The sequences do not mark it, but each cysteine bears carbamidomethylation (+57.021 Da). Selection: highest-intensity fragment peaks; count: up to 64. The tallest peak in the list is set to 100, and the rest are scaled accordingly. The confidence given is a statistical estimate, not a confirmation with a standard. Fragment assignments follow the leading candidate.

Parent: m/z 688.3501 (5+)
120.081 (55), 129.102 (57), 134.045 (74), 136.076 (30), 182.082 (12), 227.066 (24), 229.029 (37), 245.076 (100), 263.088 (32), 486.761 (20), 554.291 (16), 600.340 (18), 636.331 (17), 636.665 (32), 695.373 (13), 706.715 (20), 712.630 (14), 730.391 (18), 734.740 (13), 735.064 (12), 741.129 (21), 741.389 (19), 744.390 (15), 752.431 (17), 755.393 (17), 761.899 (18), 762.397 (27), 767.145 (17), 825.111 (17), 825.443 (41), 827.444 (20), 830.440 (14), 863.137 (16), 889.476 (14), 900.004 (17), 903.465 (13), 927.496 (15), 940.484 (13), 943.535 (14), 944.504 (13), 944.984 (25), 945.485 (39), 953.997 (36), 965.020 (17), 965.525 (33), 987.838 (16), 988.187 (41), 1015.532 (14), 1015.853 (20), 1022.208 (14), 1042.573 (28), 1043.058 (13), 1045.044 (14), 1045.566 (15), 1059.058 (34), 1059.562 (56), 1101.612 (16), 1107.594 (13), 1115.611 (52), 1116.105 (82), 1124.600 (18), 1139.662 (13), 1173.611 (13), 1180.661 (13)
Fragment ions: {"134.045": "y1+ +D", "263.088": "y2+ +E", "486.761": "b8++", "903.465": "b14++", "953.997": "b15++ +T", "636.331": "b15+++", "1059.058": "b17++ +PI", "1115.611": "b18++ +I", "825.111": "b20+++ +KD", "987.838": "b24+++", "245.076": "y2-H2O+", "944.984": "b15-H2O++", "945.485": "b15-NH3++", "136.076": "imm Y", "636.665": "b15+++ iso1", "825.443": "b20+++ iso1", "1059.562": "b17++ iso1", "1116.105": "b18++ iso1"}
Match: KERISEQTYQLSRWTPIIKDIMEDTIED - 90%
PTMs: none
Calculated mass: 3436.7184 Da
Share of listed intensity explained: 44%
Backbone bonds with an ion: 9 of 27
From protein: Syntaxin-binding protein 1 (STXBP1, P61764)
Protein positions: 465-492
Organism: Homo sapiens

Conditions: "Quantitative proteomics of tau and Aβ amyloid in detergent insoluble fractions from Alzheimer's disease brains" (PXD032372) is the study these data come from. Biological source: Homo sapiens. Sample details: material: frontal cortex; clinical group: Alzheimer's disease. enzyme=Lys-N. The instrument was Orbitrap Eclipse, and the fragmentation method was HCD.